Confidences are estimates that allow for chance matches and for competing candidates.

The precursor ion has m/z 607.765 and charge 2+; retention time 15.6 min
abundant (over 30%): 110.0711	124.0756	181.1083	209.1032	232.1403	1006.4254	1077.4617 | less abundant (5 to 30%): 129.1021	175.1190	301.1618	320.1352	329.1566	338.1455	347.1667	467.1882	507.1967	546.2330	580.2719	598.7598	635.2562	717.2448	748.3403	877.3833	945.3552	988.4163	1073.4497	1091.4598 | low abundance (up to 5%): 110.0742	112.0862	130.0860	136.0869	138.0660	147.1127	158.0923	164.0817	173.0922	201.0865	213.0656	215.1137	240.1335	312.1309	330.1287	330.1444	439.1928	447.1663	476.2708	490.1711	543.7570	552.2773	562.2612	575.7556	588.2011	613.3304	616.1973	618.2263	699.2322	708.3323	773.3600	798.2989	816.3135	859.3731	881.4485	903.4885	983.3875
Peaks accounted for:
  175.1190 y1 +R
  232.1403 y2 +G
  347.1667 y3 +N(+0.98)
  507.1967 y4 +C(+57.02)
  635.2562 y5 +Q
  748.3403 y6 +I
  877.3833 y7 +E
  439.1928 y7 2+
  1006.4254 y8 +E
  1077.4617 y9 +A
  209.1032 b2 +HA
  338.1455 b3 +E
  467.1882 b4 +E
  580.2719 b5 +I
  708.3323 b6 +Q
  983.3875 b8 +C(+57.02)N(+0.98)
  158.0923 y1-NH3
  215.1137 y2-NH3
  329.1566 y3-H2O
  330.1444 y3-NH3
  490.1711 y4-NH3
  618.2263 y5-NH3
  859.3731 y7-H2O
  988.4163 y8-H2O
  320.1352 b3-H2O
  562.2612 b5-H2O
  181.1083 a2
  552.2773 a5
  598.7598 precursor-H2O 2+
  173.0922 internal AE-CO
  201.0865 internal AE
  330.1287 internal AEE
  110.0711 imm(H)
  112.0862 imm(R-NH3)
Best match: HAEEIQC(+57.02)N(+0.98)GR
Reliability: 0.99
Modifications: carbamidomethylation on C7 and deamidation on N8 | Molecular formula: C47H75N17O19S | Intensity explained: 74% | Precursor neutral mass: 1213.515 Da | Residues the ladder does not order: none

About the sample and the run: The sample analysed here came from Homo sapiens. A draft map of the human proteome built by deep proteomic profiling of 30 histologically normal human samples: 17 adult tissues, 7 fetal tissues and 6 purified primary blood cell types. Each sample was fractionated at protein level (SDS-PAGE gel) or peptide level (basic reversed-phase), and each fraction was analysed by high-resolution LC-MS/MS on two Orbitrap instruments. Fragmented by HCD.